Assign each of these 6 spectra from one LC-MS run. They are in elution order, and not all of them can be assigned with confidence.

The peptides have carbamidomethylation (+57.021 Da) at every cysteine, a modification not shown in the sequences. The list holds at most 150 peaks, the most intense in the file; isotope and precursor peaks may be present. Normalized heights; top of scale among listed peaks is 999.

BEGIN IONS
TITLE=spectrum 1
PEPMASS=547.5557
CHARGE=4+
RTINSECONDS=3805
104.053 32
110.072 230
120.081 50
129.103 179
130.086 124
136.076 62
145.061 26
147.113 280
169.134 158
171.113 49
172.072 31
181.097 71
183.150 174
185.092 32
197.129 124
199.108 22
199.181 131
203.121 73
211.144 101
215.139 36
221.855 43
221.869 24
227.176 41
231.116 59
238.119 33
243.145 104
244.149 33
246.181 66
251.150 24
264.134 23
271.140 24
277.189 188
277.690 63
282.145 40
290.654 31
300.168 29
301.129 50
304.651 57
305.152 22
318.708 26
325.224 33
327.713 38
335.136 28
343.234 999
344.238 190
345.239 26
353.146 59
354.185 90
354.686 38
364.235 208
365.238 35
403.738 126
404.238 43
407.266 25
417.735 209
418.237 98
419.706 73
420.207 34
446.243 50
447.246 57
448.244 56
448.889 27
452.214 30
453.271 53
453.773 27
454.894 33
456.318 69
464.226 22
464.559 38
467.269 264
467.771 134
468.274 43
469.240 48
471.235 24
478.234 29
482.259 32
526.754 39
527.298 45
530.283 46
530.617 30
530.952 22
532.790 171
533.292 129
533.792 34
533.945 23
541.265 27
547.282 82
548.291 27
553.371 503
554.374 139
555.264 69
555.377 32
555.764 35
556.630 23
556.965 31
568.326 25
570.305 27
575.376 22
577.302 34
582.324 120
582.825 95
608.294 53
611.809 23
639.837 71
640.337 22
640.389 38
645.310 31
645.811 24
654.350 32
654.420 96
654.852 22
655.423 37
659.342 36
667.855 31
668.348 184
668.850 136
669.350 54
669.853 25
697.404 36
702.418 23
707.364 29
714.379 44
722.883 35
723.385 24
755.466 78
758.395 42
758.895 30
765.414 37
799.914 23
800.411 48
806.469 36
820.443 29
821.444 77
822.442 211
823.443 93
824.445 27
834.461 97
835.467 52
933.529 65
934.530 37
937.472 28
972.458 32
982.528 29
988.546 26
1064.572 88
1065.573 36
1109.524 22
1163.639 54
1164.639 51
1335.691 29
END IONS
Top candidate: LLHYLGHVMVN[Deamidated]GPTTPIPVK
P(correct): 99%
Other candidates: none
Calculated mass: 2186.1922 Da | Source protein: Pyruvate carboxylase, mitochondrial (PC, P11498)
Interpreted peaks: imm. M (104.053); imm. H (110.072); y1-H2O (129.103); y1-NH3 (130.086); imm. Y (136.076); y1 (147.113); int(PV-CO) (169.134); int(LG) (171.113); int(PT-H2O) (181.097); int(PI-CO) (183.150); int(PV) (197.129); int(PT) (199.108); a2 (199.181); int(VM-CO) (203.121); int(PI) (211.144); b2 (227.176); int(VM) (231.116); y2 (246.181); int(LH) (251.150); y5^2 (277.189); y5^2 M+1 (277.690); int(HY) (301.129); y6-H2O^2 (318.708); y3-H2O (325.224); y6^2 (327.713); y3 (343.234); y3 M+1 (344.238); y3 M+2 (345.239); b3 (364.235); b3 M+1 (365.238); int(PIPV) (407.266); b7^2 (417.735); b7^2 M+1 (418.237); y4 (456.318); b8^2 (467.269); b8^2 M+1 (467.771); b8^2 M+2 (468.274); int(HYLG) (471.235); b4 (527.298); b9^2 (532.790); b9^2 M+1 (533.292); b9^2 M+2 (533.792); y5 (553.371); y5 M+1 (554.374); y5 M+2 (555.377); b10^2 (582.324); b10^2 M+1 (582.825); b11^2 (639.837); b11^2 M+1 (640.337); b5 (640.389); y18^3 (654.350); y6 (654.420); y6 M+1 (655.423); b12-H2O^2 (659.342); b12^2 (668.348); b12^2 M+1 (668.850); b12^2 M+2 (669.350); b12^2 M+3 (669.853); b6 (697.404); y7 (755.466); b14-H2O^2 (758.395); b14-H2O^2 M+1 (758.895); y15-H2O^2 (765.414); a7 (806.469); y16-NH3^2 (822.442); b7 (834.461); b7 M+1 (835.467); b8 (933.529); b8 M+1 (934.530); b9 (1064.572); b9 M+1 (1065.573); b10 (1163.639); b10 M+1 (1164.639); b12 (1335.691)

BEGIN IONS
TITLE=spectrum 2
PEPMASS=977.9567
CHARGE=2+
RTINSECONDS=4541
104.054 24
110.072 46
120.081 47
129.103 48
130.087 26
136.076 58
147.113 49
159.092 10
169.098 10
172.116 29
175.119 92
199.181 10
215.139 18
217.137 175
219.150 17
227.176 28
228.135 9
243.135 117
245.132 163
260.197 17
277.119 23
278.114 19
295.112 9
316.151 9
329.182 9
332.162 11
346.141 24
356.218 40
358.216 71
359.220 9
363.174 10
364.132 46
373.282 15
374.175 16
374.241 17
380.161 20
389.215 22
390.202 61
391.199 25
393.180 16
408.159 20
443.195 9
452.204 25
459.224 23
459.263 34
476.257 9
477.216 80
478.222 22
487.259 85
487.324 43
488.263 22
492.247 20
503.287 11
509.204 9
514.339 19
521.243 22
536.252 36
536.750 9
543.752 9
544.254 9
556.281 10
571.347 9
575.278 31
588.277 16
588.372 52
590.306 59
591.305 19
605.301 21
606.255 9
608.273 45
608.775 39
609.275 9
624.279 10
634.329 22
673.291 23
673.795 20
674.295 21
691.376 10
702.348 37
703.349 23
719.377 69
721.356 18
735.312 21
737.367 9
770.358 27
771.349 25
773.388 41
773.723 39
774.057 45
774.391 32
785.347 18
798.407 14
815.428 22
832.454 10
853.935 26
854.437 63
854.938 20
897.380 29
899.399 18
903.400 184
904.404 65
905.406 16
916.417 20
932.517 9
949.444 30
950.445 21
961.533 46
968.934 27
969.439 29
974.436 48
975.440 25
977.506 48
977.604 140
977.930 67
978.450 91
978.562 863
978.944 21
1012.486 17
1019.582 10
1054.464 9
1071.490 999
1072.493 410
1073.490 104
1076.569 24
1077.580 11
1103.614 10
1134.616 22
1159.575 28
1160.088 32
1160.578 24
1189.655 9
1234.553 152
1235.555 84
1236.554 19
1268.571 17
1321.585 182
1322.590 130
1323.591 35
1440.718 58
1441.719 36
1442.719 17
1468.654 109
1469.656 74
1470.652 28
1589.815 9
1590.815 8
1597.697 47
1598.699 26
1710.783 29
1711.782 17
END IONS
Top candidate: MILEFSYPAPACGEVDR
P(correct): 99%
Other candidates: none
Calculated mass: 1953.8965 Da | Source protein: Sodium/glucose cotransporter 4 (SLC5A9, Q2M3M2)
Interpreted peaks: imm. M (104.054); imm. F (120.081); imm. Y (136.076); int(PA) (169.098); y1 (175.119); int(IL-CO) (199.181); int(LE-CO) (215.139); a2 (217.137); int(IL) (227.176); int(LE) (243.135); b2 (245.132); int(EF) (277.119); int(YPA) (332.162); int(ILE) (356.218); b3 (358.216); b3 M+1 (359.220); y3 (389.215); int(LEF) (390.202); y8-H2O^2 (443.195); y8^2 (452.204); a4 (459.263); b4 (487.259); b4 M+1 (488.263); int(ILEF) (503.287); y10^2 (536.252); y10^2 M+1 (536.750); y5 (575.278); b5 (634.329); b6 (721.356); y6 (735.312); y8 (903.400); y8 M+1 (904.404); y8 M+2 (905.406); y9 (974.436); y9 M+1 (975.440); y10-NH3 (1054.464); y10 (1071.490); y10 M+1 (1072.493); y10 M+2 (1073.490); y11 (1234.553); y11 M+1 (1235.555); y11 M+2 (1236.554); y12 (1321.585); y12 M+1 (1322.590); y12 M+2 (1323.591); y13 (1468.654); y13 M+1 (1469.656); y13 M+2 (1470.652); y14 (1597.697); y14 M+1 (1598.699); y15 (1710.783); y15 M+1 (1711.782)

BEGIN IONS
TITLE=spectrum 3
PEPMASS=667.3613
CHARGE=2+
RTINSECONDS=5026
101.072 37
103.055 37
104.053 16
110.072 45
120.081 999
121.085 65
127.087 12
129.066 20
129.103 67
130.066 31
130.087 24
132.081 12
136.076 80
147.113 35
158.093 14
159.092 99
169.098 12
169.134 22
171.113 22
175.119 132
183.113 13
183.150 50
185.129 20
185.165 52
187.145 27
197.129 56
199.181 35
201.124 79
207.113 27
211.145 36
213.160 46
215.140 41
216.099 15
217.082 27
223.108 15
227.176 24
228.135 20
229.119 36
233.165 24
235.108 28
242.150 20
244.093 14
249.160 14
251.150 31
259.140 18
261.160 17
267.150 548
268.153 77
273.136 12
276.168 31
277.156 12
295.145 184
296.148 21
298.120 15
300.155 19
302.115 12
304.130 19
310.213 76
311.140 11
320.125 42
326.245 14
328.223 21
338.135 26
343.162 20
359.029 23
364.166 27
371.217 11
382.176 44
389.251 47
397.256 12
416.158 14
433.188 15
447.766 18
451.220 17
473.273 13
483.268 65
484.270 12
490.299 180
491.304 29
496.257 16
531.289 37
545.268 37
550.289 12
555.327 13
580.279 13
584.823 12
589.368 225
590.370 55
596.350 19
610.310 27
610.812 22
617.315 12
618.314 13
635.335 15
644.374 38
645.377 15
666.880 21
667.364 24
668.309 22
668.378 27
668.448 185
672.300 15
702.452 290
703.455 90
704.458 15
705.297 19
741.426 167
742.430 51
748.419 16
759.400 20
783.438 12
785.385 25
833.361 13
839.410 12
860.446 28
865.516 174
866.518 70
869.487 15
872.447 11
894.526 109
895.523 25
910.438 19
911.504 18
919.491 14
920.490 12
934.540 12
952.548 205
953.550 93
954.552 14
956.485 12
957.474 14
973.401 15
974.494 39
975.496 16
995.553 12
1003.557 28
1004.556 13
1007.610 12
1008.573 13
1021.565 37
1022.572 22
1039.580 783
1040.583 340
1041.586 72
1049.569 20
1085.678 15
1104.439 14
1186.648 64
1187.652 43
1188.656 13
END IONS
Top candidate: FFSSYLVTLTR
P(correct): 99%
Other candidates: none
Calculated mass: 1332.7078 Da | Source protein: Growth hormone-regulated TBC protein 1 (GRTP1, Q5TC63)
Interpreted peaks: imm. F (120.081); imm. F M+1 (121.085); imm. Y (136.076); y1-NH3 (158.093); y1 (175.119); int(VT-H2O) (183.113); int(LV-CO) (185.165); int(TL-CO) (187.145); int(TL-H2O) (197.129); int(VT) (201.124); int(FS-CO) (207.113); int(LV) (213.160); int(TL) (215.140); int(FS) (235.108); int(YL-CO) (249.160); y2-NH3 (259.140); a2 (267.150); a2 M+1 (268.153); y2 (276.168); int(YL) (277.156); b2 (295.145); b2 M+1 (296.148); int(SSY-H2O) (320.125); int(SSY) (338.135); b3-H2O (364.166); b3 (382.176); y3 (389.251); int(SSYL) (451.220); y4-NH3 (473.273); y4 (490.299); y4 M+1 (491.304); y10-H2O^2 (584.823); y5 (589.368); y5 M+1 (590.370); precursor^2 (667.364); y6 (702.452); y6 M+1 (703.455); y6 M+2 (704.458); y7 (865.516); y7 M+1 (866.518); y8-H2O (934.540); y8 (952.548); y8 M+1 (953.550); y8 M+2 (954.552); y9-H2O (1021.565); y9-H2O M+1 (1022.572); y9 (1039.580); y9 M+1 (1040.583); y9 M+2 (1041.586); y10 (1186.648); y10 M+1 (1187.652); y10 M+2 (1188.656)
Likely also present: DINWDSSQWQPLIQDR, charge 3, m/z 667.65; its peaks: b2 (229.119); b3 (343.162); y4 (531.289); y5 (644.374); y6 (741.426); y7 (869.487)

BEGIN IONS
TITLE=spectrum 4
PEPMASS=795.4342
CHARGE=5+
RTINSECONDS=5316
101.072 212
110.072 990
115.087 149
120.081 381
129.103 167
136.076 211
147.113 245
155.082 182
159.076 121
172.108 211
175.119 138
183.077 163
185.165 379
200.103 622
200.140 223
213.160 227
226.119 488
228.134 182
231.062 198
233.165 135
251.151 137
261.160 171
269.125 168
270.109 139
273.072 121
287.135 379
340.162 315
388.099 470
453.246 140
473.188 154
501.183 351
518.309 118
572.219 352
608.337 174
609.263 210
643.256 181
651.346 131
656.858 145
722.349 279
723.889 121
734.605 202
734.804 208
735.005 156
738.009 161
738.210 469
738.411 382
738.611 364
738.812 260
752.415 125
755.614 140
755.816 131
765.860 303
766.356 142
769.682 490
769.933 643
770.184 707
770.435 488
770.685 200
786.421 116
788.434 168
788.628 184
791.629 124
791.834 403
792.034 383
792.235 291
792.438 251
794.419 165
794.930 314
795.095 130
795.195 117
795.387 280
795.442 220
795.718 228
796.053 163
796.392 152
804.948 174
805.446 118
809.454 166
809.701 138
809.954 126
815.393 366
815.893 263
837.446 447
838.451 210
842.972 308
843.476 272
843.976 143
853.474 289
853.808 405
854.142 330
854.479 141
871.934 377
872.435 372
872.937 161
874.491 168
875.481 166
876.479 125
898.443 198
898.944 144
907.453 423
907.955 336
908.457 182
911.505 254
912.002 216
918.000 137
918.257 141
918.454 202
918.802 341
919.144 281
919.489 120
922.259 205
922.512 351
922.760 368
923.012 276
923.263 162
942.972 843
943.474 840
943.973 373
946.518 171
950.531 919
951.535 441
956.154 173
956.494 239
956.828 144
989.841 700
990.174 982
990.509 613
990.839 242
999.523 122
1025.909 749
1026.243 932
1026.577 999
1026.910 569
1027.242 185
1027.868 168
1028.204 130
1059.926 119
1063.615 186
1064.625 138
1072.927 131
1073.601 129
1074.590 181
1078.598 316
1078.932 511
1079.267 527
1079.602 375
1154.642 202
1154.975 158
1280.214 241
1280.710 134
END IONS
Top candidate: QASPQNLGTPGLLHPQTSPLLHSLVGQHILSVQQFTK as its M+1 isotope
P(correct): 60%
Other candidates: QASPQN[Deamidated]LGTPGLLHPQTSPLLHSLVGQHILSVQQFTK, probability 15%; QASPQNLGTPGLLHPQ[Deamidated]TSPLLHSLVGQHILSVQQFTK, probability 10%; QASPQ[Deamidated]NLGTPGLLHPQTSPLLHSLVGQHILSVQQFTK, probability 5%
Source protein: Multifunctional protein CAD (CAD, P27708)
Interpreted peaks (top candidate): a1 (101.072); imm. H (110.072); imm. F (120.081); y1-H2O (129.103); y1 (147.113); a2 (172.108); b2-NH3 (183.077); b2 (200.103); b3-H2O (269.125); b3-NH3 (270.109); b3 (287.135); int(PQN) (340.162); int(PQNL) (453.246); int(PGLLH) (518.309); b6-NH3 (609.263); y5 (651.346); b7-NH3 (722.349); y34^5 (738.009); y34^5 M+1 (738.210); y34^5 M+2 (738.411); y34^5 M+3 (738.611); precursor-H2O^5 (791.629); precursor-NH3^5 (791.834); precursor-NH3^5 M+1 (792.034); precursor-NH3^5 M+2 (792.235); precursor-NH3^5 M+3 (792.438); y7 (837.446); y7 M+1 (838.451); y15^2 (842.972); y15^2 M+1 (843.476); y15^2 M+2 (843.976); y23^3 (853.474); y23^3 M+1 (853.808); y23^3 M+2 (854.142); y23^3 M+3 (854.479); y16^2 (911.505); y16^2 M+1 (912.002); y8 (950.531); y8 M+1 (951.535); y28^3 (1025.909); y28^3 M+1 (1026.243); y28^3 M+2 (1026.577); y28^3 M+3 (1026.910); y9 (1063.615); y9 M+1 (1064.625); y30^3 (1078.598); y30^3 M+1 (1078.932); y30^3 M+2 (1079.267); y30^3 M+3 (1079.602)

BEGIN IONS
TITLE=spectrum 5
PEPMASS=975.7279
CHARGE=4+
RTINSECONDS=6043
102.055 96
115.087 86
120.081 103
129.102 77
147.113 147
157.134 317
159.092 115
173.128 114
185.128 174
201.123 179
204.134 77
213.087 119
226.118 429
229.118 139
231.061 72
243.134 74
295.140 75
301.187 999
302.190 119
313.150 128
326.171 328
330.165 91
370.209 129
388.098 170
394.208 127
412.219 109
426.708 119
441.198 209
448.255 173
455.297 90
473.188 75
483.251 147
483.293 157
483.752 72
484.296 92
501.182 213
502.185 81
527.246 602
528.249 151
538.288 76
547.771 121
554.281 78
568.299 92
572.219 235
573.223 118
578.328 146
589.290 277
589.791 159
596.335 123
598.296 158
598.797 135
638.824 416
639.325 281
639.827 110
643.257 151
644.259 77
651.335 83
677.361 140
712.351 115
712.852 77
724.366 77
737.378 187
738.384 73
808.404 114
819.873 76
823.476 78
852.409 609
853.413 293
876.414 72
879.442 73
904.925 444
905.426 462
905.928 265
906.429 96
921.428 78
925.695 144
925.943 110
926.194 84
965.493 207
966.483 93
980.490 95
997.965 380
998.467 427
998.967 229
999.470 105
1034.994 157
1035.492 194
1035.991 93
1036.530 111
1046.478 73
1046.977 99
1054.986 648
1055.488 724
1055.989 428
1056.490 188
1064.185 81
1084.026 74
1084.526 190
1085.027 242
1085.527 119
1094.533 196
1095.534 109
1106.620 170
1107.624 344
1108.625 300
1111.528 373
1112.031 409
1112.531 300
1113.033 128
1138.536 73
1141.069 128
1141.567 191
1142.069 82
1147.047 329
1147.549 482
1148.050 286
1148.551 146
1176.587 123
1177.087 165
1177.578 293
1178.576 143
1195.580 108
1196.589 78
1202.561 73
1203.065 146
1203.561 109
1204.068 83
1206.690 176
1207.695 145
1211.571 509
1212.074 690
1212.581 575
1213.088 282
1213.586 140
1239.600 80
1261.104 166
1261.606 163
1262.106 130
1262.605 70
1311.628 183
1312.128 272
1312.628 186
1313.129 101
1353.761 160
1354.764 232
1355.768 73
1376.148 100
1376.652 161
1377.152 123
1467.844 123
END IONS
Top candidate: ALPQSVDPLDIETVEAINWGLDSYSHKEDASAFPGK
P(correct): 99%
Other candidates: none
Calculated mass: 3898.8901 Da | Source protein: FHF complex subunit HOOK interacting protein 2A (FHIP2A, Q5W0V3)
Interpreted peaks: imm. E (102.055); imm. F (120.081); y1-H2O (129.102); y1 (147.113); a2 (157.134); imm. W (159.092); b2 (185.128); y2 (204.134); int(PQS-H2O) (295.140); y3 (301.187); y3 M+1 (302.190); int(PQS) (313.150); int(DPL) (326.171); int(ETV) (330.165); int(PQSV) (412.219); int(DPLD) (441.198); y4 (448.255); int(PQSVD) (527.246); int(PQSVD) M+1 (528.249); int(PLDIE) (568.299); b6-H2O (578.328); b6 (596.335); y7 (677.361); y15^2 (819.873); y16^2 (876.414); y17^2 (904.925); y17^2 M+1 (905.426); y17^2 M+2 (905.928); y17^2 M+3 (906.429); y9 (921.428); y18^2 (997.965); y18^2 M+1 (998.467); y18^2 M+2 (998.967); y18^2 M+3 (999.470); b10 (1036.530); y19-NH3^2 (1046.478); y19-NH3^2 M+1 (1046.977); y19^2 (1054.986); y19^2 M+1 (1055.488); y19^2 M+2 (1055.989); y19^2 M+3 (1056.490); y20^2 (1111.528); y20^2 M+1 (1112.031); y20^2 M+2 (1112.531); y20^2 M+3 (1113.033); y21-NH3^2 (1138.536); y21^2 (1147.047); y21^2 M+1 (1147.549); y21^2 M+2 (1148.050); y21^2 M+3 (1148.551); y22-H2O^2 (1202.561); y22-NH3^2 (1203.065); y22-NH3^2 M+1 (1203.561); y22-NH3^2 M+2 (1204.068); y22^2 (1211.571); y22^2 M+1 (1212.074); y22^2 M+2 (1212.581); y22^2 M+3 (1213.088); y23^2 (1261.104); y23^2 M+1 (1261.606); y23^2 M+2 (1262.106); y23^2 M+3 (1262.605); y24^2 (1311.628); y24^2 M+1 (1312.128); y24^2 M+2 (1312.628); y24^2 M+3 (1313.129); y25^2 (1376.148); y25^2 M+1 (1376.652); y25^2 M+2 (1377.152)

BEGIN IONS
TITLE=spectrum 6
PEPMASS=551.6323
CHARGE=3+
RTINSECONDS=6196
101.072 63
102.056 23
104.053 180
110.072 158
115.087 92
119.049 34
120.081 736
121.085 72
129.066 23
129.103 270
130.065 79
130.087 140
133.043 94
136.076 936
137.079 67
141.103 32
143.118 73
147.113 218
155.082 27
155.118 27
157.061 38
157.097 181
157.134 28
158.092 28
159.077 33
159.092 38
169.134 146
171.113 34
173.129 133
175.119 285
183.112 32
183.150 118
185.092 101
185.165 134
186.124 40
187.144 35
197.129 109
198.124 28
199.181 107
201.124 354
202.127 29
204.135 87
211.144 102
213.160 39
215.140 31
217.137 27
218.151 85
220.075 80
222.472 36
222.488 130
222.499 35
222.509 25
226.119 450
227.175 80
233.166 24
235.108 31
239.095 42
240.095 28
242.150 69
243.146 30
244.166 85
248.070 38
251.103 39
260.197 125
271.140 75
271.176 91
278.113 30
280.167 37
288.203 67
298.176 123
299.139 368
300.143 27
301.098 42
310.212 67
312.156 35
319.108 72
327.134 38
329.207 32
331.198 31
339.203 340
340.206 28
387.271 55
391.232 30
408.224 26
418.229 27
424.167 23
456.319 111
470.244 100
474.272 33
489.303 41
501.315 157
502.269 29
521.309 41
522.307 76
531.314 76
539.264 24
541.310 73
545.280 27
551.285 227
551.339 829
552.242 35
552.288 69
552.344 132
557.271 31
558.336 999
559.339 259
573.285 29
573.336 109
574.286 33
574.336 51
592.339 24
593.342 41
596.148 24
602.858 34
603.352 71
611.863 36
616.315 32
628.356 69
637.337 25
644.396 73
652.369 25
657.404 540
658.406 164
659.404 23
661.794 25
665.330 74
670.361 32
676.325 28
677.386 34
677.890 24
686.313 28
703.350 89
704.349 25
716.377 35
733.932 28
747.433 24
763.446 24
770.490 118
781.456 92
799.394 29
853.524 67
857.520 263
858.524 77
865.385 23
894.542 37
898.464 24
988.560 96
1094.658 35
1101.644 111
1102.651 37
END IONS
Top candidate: YYPQLMSLVGNVLR
P(correct): 99%
Other candidates: none
Calculated mass: 1651.8756 Da | Source protein: Glucose-fructose oxidoreductase domain-containing protein 2 (GFOD2, Q3B7J2)
Interpreted peaks: imm. Q (101.072); imm. M (104.053); imm. Y (136.076); imm. Y M+1 (137.079); y1-NH3 (158.092); y1 (175.119); int(VGN) (271.140); y2-NH3 (271.176); y2 (288.203); a2 (299.139); a2 M+1 (300.143); b2 (327.134); y6^2 (329.207); int(PQL) (339.203); int(PQL) M+1 (340.206); y3 (387.271); int(PQLM) (470.244); y4 (501.315); int(YPQL) (502.269); y5-NH3 (541.310); int(PQLMS) (557.271); y5 (558.336); y5 M+1 (559.339); a5 (637.337); y6 (657.404); y6 M+1 (658.406); y6 M+2 (659.404); b5 (665.330); int(PQLMSL) (670.361); y7 (770.490); y8 (857.520); y8 M+1 (858.524); b7-H2O (865.385); y9 (988.560); y10 (1101.644); y10 M+1 (1102.651)

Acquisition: The origin of the sample is Homo sapiens. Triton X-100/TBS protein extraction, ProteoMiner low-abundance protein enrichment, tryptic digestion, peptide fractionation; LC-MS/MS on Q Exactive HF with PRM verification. Sample conditions: material: kidney tissue; method: LC-MS/MS, Q Exactive HF. The protein sample was treated with trypsin for digestion. Fragmentation | HCD.